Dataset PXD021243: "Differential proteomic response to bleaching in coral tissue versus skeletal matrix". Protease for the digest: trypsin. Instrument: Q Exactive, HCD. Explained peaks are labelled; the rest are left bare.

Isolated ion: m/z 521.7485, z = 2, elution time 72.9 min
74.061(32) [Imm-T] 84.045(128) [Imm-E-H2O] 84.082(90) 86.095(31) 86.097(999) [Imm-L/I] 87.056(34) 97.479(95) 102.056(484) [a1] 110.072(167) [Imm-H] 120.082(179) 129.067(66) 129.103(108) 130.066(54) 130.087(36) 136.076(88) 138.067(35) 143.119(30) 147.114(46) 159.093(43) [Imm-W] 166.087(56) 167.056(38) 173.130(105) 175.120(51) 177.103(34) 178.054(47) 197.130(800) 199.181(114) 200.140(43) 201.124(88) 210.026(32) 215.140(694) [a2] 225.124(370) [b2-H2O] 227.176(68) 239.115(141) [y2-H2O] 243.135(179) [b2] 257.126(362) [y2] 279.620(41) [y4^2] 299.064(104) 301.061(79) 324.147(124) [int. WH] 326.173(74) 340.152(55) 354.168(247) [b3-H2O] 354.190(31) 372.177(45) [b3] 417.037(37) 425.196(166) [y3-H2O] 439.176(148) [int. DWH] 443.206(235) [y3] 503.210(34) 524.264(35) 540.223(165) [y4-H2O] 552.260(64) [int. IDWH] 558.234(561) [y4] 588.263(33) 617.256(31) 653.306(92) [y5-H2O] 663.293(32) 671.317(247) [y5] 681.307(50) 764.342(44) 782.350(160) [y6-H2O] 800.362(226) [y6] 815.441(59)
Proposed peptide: ELEIDWHT, near certain, 99%
Formula: C47H67N11O16
Precursor error: +5.5 ppm
Intensity explained: 67%
Bond coverage: 5 of 7
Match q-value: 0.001
Neutral mass: 1041.482 Da
Termini: one end was not made by the enzyme